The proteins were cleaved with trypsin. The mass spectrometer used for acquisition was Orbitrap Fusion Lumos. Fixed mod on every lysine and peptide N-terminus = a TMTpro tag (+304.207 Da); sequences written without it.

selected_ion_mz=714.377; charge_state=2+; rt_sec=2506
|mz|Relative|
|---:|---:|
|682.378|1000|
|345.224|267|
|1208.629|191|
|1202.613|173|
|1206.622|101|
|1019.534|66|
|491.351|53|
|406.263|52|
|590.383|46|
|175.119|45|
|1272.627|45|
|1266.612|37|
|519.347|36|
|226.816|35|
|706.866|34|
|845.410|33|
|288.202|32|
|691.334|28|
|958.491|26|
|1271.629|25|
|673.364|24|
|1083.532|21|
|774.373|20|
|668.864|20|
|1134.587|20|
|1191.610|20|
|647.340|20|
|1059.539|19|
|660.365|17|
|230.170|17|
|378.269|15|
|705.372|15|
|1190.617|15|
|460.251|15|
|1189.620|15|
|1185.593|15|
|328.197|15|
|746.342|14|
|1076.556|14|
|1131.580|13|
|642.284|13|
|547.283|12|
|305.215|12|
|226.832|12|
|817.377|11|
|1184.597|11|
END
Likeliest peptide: TIAM(+15.99)GSSDGLR
Match confidence: firm
Explained intensity: 67% | Bond coverage: 9 of 10 | Neutral mass: 1426.739 Da | Order taken from the database: G5-S6
Peak annotations:
175.119	y1
288.202	y2
305.215	tag ion
328.197	y3-NH3
345.224	y3
378.269	a1
406.263	b1
460.251	y4
491.351	a2
519.347	b2
547.283	y5
590.383	b3
682.378	precursor-CH4SO++
691.334	y7
705.372	precursor-H2O++
774.373	y8-CH4SO
845.410	y9-CH4SO
958.491	y10-CH4SO
1019.534	b8-CH4SO
1076.556	b9-CH4SO
1083.532	b8